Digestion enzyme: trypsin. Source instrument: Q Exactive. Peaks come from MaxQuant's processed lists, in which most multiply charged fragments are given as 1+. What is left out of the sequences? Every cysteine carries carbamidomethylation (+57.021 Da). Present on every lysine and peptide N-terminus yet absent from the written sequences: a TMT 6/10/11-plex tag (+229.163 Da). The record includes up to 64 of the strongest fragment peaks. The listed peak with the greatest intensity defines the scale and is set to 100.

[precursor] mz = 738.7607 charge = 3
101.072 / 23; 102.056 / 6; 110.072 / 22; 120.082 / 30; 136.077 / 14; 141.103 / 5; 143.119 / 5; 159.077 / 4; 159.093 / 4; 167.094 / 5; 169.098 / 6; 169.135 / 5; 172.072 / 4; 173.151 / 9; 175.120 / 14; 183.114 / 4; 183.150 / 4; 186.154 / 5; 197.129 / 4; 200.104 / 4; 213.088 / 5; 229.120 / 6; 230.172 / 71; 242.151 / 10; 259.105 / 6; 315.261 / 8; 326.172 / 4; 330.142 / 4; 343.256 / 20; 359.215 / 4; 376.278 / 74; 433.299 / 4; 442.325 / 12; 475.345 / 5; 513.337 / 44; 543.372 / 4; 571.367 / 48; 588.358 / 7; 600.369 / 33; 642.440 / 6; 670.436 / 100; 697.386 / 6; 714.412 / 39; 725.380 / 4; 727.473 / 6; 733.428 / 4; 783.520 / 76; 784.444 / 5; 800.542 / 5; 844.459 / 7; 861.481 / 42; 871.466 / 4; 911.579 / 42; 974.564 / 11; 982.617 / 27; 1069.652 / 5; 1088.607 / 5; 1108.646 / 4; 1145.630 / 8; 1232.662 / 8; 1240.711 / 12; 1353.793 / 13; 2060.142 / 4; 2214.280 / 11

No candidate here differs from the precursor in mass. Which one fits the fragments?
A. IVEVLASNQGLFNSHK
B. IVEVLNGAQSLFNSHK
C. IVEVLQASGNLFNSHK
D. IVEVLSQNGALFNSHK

Candidate C: IVEVLQASGNLFNSHK.

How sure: 0.99
Assigned peaks: 101.072 = immonium Q, 102.056 = immonium E, 110.072 = immonium H, 120.082 = immonium F, 159.077 = int AS, 172.072 = int GN, 200.104 = int QA, 229.120 = int VE, 230.172 = whole tag, 242.151 = int LQ, 259.105 = int SGN, 315.261 = a1+, 330.142 = int ASGN, 343.256 = b1+, 376.278 = y1+, 442.325 = b2+, 513.337 = y2+, 543.372 = a3+, 571.367 = b3+, 600.369 = y3+, 642.440 = a4+, 670.436 = b4+, 697.386 = y4-NH3+, 714.412 = y4+, 783.520 = b5+, 844.459 = y5-NH3+, 861.481 = y5+, 911.579 = b6+, 974.564 = y6+, 982.617 = b7+, 1069.652 = b8+, 1088.607 = y7+, 1145.630 = y8+, 1232.662 = y9+, 1240.711 = b10+, 1353.793 = b11+, 2214.280 = p+